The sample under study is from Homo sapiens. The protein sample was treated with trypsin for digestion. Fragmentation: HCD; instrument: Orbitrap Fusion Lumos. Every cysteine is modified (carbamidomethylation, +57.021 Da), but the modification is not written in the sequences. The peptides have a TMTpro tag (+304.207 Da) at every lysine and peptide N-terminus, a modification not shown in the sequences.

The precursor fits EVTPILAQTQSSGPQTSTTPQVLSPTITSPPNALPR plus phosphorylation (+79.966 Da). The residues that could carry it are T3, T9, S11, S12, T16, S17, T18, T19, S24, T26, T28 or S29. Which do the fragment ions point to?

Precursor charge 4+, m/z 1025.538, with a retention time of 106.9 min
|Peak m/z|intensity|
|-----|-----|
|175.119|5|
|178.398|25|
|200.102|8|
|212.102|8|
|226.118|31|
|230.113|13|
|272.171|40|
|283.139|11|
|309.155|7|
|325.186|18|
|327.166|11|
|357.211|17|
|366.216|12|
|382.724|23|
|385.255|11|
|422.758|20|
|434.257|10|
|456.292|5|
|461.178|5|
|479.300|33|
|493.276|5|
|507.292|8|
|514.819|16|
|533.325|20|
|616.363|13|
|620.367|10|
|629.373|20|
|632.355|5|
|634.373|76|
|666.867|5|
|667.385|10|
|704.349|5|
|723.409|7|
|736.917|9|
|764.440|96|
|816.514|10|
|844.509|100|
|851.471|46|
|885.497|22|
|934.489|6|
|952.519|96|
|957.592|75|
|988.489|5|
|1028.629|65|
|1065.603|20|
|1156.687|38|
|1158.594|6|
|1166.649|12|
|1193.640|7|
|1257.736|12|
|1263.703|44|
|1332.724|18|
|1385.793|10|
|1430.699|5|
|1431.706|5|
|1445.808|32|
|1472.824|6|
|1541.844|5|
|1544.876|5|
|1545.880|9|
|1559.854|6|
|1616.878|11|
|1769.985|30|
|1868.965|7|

Putting the modification on S24 matches y12(2+) at 632.355, y11 at 1166.649 and y12 at 1263.703; putting it on T26 does not. Checked against y9 at 952.519, y10 at 1065.603 and y12 at 1263.703: S24 fits, no fit for T28. With the modification on S24 there is a fit to y17(2+) at 934.489 and y13 at 1430.699; with it on T19 there is not. The modification lies on S24, hence EVTPILAQTQSSGPQTSTTPQVLS(ph)PTITSPPNALPR.

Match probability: 99%
Peak assignments: 175.12 [y1] | 272.17 [y2] | 385.26 [y3] | 456.29 [y4] | 667.39 [y6] | 764.44 [y7] | 382.72 [y7(2+)] | 851.47 [y8] | 952.52 [y9] | 1065.60 [y10] | 1166.65 [y11] | 1263.70 [y12] | 632.36 [y12(2+)] | 1430.70 [y13] | 934.49 [y17(2+)] | 434.26 [b1] | 533.33 [b2] | 634.37 [b3] | 844.51 [b5] | 957.59 [b6] | 1028.63 [b7] | 1156.69 [b8] | 1257.74 [b9] | 1385.79 [b10] | 1472.82 [b11] | 1559.85 [b12] | 1616.88 [b13] | 1332.72 [y13-H3PO4] | 666.87 [y13-H3PO4(2+)] | 1445.81 [y14-H3PO4] | 723.41 [y14-H3PO4(2+)] | 1544.88 [y15-H3PO4] | 1769.99 [y17-H3PO4] | 885.50 [y17-H3PO4(2+)] | 616.36 [b3-H2O] | 1541.84 [b12-H2O] | 816.51 [a5] | 200.10 [internal AQ] | 212.10 [internal PN] | 226.12 [internal PQ] | 230.11 [internal QT] | 283.14 [internal GPQ] | 309.16 [internal PPN] | 325.19 [internal PQV] | 327.17 [internal PQT] | 493.28 [internal PPNAL] | 1431.71 [y13+i] | 1545.88 [y15-H3PO4+i]